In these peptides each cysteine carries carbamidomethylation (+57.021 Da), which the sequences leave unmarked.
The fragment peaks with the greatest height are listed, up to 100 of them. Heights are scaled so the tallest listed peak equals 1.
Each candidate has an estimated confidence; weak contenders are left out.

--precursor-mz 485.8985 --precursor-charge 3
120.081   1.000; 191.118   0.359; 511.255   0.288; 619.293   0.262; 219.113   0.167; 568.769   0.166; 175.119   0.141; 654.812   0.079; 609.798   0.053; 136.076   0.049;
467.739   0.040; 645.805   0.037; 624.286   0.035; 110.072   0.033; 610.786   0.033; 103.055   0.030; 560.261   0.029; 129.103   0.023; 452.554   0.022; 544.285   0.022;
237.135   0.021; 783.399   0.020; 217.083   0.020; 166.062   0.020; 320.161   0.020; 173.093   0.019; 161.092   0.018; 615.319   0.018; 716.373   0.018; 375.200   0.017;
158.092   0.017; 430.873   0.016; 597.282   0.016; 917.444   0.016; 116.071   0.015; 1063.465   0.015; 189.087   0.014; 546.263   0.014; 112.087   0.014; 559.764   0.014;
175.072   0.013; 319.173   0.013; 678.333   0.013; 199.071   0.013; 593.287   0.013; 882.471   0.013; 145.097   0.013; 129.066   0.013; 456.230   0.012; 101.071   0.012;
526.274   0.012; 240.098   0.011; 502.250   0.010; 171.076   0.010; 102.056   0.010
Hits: {"FATN(deam)SSNTTRAER": 0.99}
Modifications: deamidation on N4 | Error: -0.9 ppm | Bond coverage: 7 of 12 | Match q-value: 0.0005 | Protein's organism: Leishmania tarentolae | Residues the ladder does not order: S6-R10, A11-E12
Marked peaks: {"y1": 175.119, "y3": 375.200, "y8^2+": 467.739, "y9^2+": 511.255, "y10^2+": 568.769, "y11^2+": 619.293, "y12^2+": 654.812, "b2": 219.113, "b3": 320.161, "y1-NH3": 158.092, "y5-NH3": 615.319, "y6-NH3": 716.373, "y8-NH3": 917.444, "y9-H2O^2+": 502.250, "y10-H2O^2+": 559.764, "y10-NH3^2+": 560.261, "y11-NH3^2+": 610.786, "y12-H2O^2+": 645.805, "a2": 191.118, "internal AT-CO": 145.097, "internal AT": 173.093, "internal SS": 175.072, "internal TN(deam)-CO": 189.087, "internal TN(deam)-H2O": 199.071, "internal TN(deam)": 217.083, "E immonium": 102.056, "R-NH3 immonium": 112.087, "F immonium": 120.081}

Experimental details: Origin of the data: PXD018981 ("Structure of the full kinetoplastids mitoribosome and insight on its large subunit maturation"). The study covers Leishmania tarentolae and Trypanosoma cruzi cruzi. The peptides result from digestion with trypsin. Acquisition details: instrument Q Exactive, fragmentation HCD.